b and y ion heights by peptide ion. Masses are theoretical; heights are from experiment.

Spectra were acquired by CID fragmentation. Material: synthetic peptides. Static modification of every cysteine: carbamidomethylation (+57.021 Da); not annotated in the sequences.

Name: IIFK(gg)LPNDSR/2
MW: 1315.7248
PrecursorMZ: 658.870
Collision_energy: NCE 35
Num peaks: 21
227.175 5 b2
262.151 11 y2
374.244 12 b3
377.178 1 y3
413.763 1 b6 2+
472.251 8 y7 2+
491.221 5 y4
528.298 5 b8 2+
545.786 94 y8 2+
571.814 4 b9 2+
588.274 100 y5
602.328 14 y9 2+
616.382 32 b4
701.358 45 y6
729.466 52 b5
826.519 2 b6
940.561 1 b7
943.496 13 y7
1055.588 9 b8
1090.564 17 y8
1142.620 2 b9

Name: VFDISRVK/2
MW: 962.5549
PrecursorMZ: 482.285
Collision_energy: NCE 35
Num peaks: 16
147.113 3 y1
246.181 2 y2
247.144 20 b2
301.703 4 y5 2+
359.698 22 b6 2+
362.171 31 b3
402.282 6 y3
432.751 56 y7 2+
475.255 3 b4
489.314 27 y4
562.287 2 b5
602.398 31 y5
717.425 100 y6
718.388 35 b6
817.457 13 b7
864.494 7 y7

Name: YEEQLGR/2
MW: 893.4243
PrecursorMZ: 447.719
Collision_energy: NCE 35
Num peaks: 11
175.119 1 y1
232.140 17 y2
293.113 62 b2
345.224 14 y3
366.188 3 y6 2+
422.156 9 b3
473.283 16 y4
550.214 4 b4
602.326 100 y5
663.298 5 b5
731.368 9 y6

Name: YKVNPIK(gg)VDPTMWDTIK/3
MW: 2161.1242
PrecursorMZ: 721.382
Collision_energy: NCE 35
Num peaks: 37
260.197 1 y2
292.166 8 b2
358.211 2 b6 2+
361.245 3 y3
391.234 7 b3
397.199 1 y6 2+
447.723 2 y7 2+
476.271 4 y4
479.279 17 b7 2+
496.250 61 y8 2+
505.277 17 b4
528.814 11 b8 2+
553.763 6 y9 2+
586.327 100 b9 2+
602.330 7 b5
603.297 3 y10 2+
634.854 7 b10 2+
662.351 12 y5
685.377 13 b11 2+
715.414 3 b6
750.898 5 b12 2+
780.908 8 y12 2+
793.391 12 y6
829.435 24 y13 2+
886.456 8 y14 2+
894.439 13 y7
901.451 8 b14 2+
935.990 17 y15 2+
951.975 2 b15 2+
957.552 8 b7
991.492 68 y8
1000.038 6 y16 2+
1008.517 5 b16 2+
1056.620 4 b8
1106.519 17 y9
1171.647 23 b9
1205.587 9 y10

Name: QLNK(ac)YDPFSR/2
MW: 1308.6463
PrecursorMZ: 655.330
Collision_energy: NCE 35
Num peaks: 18
242.150 3 b2
262.151 6 y2
356.193 11 b3
392.685 3 y6 2+
409.219 3 y3
477.738 6 y7 2+
506.272 100 y4
526.298 6 b4
534.759 18 y8 2+
591.301 2 y9 2+
621.299 73 y5
689.362 6 b5
784.362 68 y6
804.389 21 b6
954.468 10 y7
1048.510 1 b8
1068.511 17 y8
1135.542 1 b9

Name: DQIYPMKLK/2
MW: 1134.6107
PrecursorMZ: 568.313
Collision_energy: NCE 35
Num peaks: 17
244.093 77 b2
260.197 6 y2
357.177 53 b3
388.292 6 y3
438.718 1 b7 2+
446.770 3 y7 2+
495.260 3 b8 2+
510.799 48 y8 2+
519.332 4 y4
520.240 19 b4
616.385 84 y5
617.293 34 b5
748.333 1 b6
779.448 100 y6
876.428 4 b7
892.532 66 y7
989.512 14 b8

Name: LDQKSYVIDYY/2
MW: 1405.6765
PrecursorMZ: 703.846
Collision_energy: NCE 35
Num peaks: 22
229.118 3 b2
345.145 38 y2
357.177 5 b3
460.171 26 y3
474.263 2 b8 2+
485.272 6 b4
531.777 35 b9 2+
572.304 7 b5
573.255 29 y4
589.790 10 y9 2+
613.309 79 b10 2+
647.304 1 y10 2+
672.324 16 y5
735.367 15 b6
834.436 64 b7
835.387 25 y6
922.419 4 y7
947.520 100 b8
1050.514 4 y8
1062.547 63 b9
1178.573 3 y9
1225.610 12 b10

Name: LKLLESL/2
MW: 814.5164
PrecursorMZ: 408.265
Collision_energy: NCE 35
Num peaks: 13
132.102 23 y1
219.134 49 y2
242.186 63 b2
342.718 10 b6 2+
348.177 53 y3
351.723 4 y6 2+
355.270 13 b3
461.261 10 y4
468.354 74 b4
574.345 100 y5
597.397 56 b5
684.429 47 b6
702.440 18 y6

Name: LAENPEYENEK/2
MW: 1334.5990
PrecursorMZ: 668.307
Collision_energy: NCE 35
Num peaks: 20
276.155 1 y2
314.171 5 b3
390.198 8 y3
428.214 19 b4
454.703 21 y7 2+
511.725 6 y8 2+
519.241 15 y4
525.267 1 b5
576.246 14 y9 2+
611.765 7 y10 2+
654.309 4 b6
682.304 15 y5
811.347 6 y6
817.373 4 b7
908.400 100 y7
946.415 4 b8
1022.443 30 y8
1151.485 13 y9
1189.501 2 b10
1222.522 3 y10

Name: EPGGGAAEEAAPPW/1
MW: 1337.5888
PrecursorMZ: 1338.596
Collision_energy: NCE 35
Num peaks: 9
399.203 9 y3
540.241 4 b7
669.284 6 b8
798.326 3 b9
869.364 8 b10
940.401 100 b11
941.436 5 y9
1037.453 5 b12
1112.501 3 y12

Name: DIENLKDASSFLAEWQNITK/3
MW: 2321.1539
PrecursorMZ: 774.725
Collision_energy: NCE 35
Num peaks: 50
229.118 2 b2
248.160 13 y2
357.195 1 b6 2+
358.161 9 b3
361.245 7 y3
395.216 5 y6 2+
450.227 1 b8 2+
459.738 2 y7 2+
472.204 3 b4
475.287 39 y4
493.743 2 b9 2+
495.256 7 y8 2+
537.259 2 b10 2+
551.798 5 y9 2+
585.288 4 b5
603.346 39 y5
610.793 21 b11 2+
625.332 4 y10 2+
667.335 27 b12 2+
668.848 7 y11 2+
702.854 15 b13 2+
712.364 9 y12 2+
713.383 29 b6
747.883 9 y13 2+
767.375 1 b14 2+
789.425 46 y6
805.396 4 y14 2+
828.410 4 b7
860.415 22 b15 2+
869.444 4 y15 2+
899.447 10 b8
918.468 42 y7
924.444 13 b16 2+
925.986 3 y16 2+
981.466 15 b17 2+
983.007 10 y17 2+
986.479 11 b9
989.505 37 y8
1038.008 100 b18 2+
1047.529 27 y18 2+
1073.511 5 b10
1088.531 37 b19 2+
1102.589 6 y9
1104.071 3 y19 2+
1220.579 13 b11
1249.658 2 y10
1333.663 11 b12
1404.701 6 b13
1533.743 8 b14
1719.822 1 b15